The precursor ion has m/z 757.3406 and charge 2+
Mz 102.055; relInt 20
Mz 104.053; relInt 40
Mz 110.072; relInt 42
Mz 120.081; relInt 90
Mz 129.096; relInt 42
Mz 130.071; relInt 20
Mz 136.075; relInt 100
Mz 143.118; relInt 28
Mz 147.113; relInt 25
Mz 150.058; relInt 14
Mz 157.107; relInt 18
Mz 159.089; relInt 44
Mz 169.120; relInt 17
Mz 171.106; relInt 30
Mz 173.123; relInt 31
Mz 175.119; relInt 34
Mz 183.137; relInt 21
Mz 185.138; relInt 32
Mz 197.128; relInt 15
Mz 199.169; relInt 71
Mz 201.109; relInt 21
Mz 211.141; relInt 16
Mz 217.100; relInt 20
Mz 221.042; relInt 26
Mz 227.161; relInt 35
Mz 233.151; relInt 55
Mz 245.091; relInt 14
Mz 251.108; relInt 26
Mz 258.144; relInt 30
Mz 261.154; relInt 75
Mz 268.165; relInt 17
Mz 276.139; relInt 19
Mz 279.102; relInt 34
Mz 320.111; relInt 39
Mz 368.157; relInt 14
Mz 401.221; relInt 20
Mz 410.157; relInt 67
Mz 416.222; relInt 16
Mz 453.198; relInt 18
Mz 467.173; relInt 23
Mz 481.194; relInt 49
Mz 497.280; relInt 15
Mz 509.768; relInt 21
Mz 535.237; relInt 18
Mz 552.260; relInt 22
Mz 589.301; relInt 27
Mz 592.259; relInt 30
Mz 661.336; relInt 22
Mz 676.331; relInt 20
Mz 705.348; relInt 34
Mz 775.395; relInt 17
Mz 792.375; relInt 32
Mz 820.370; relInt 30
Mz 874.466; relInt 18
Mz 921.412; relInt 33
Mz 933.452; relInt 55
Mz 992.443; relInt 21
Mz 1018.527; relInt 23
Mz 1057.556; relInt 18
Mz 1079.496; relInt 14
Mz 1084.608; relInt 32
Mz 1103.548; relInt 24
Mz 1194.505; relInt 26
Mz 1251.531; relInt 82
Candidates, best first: {"RFDEIMEASDGIM": "secure"}
Precursor mass error: +5.1 ppm; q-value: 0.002; Precursor neutral mass: 1512.667 Da
Fragment ions:
| m/z | ion |
|---|---|
| 102.055 | imm E |
| 104.053 | imm M |
| 120.081 | imm F |
| 150.058 | y1 |
| 661.336 | b5 |
| 792.375 | b6 |
| 921.412 | b7 |
| 992.443 | b8 |
| 1079.496 | b9 |
| 1194.505 | b10 |
| 1251.531 | b11 |

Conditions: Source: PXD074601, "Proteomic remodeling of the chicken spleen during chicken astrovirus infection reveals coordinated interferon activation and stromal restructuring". The sample was sourced from Gallus gallus. Experimental condition: strain: specific-pathogen-free White Leghorn; material: spleen; time: 4 days post-infection. The digestion used trypsin. Instrument: Q Exactive.